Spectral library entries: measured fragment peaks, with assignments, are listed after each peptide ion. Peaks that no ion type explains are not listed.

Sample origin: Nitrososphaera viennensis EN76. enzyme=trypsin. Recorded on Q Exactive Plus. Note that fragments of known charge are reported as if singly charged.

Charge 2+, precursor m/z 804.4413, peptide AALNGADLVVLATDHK
  115.087 ... 18.7 <a(2)>
  129.102 ... 28.2 <y(1)-H2O>
  130.087 ... 5.7 <y(1)-NH3>
  143.082 ... 26.4 <b(2)>
  147.113 ... 12.7 <y(1)>
  157.134 ... 6.1 <internal AL-CO>
  172.072 ... 8.1 <internal NG>
  185.128 ... 4.9 <internal AL>
  200.140 ... 3.1 <internal LN-CO>
  228.134 ... 34.2 <internal LN>
  243.108 ... 8.2 <internal NGA>
  256.166 ... 20.3 <b(3)>
  266.161 ... 16.8 <y(2)-H2O>
  284.172 ... 62.1 <y(2)>
  285.155 ... 3.0 <internal LNG>
  358.136 ... 12.0 <internal NGAD>
  370.207 ... 6.7 <b(4)>
  399.197 ... 7.1 <y(3)>
  410.204 ... 6.7 <b(5)-NH3>
  427.231 ... 3.0 <b(5)>
  481.242 ... 7.4 <b(6)-NH3>
  500.246 ... 27.4 <y(4)>
  553.268 ... 8.4 <y(5)-H2O>
  571.285 ... 54.5 <y(5)>
  596.271 ... 13.0 <b(7)-NH3>
  666.352 ... 8.4 <y(6)-H2O>
  684.370 ... 53.6 <y(6)>
  709.356 ... 4.4 <b(8)-NH3>
  724.892 ... 4.3 <y(14)-NH3 2+>
  765.421 ... 2.9 <y(7)-H2O>
  783.437 ... 100.0 <y(7)>
  882.504 ... 64.0 <y(8)>
  995.591 ... 27.0 <y(9)>
  1110.613 ... 63.8 <y(10)>
  1181.657 ... 26.2 <y(11)>
  1238.680 ... 74.1 <y(12)>
  1335.703 ... 6.2 <y(13)-NH3>
  1352.715 ... 46.3 <y(13)>
How sure: almost certain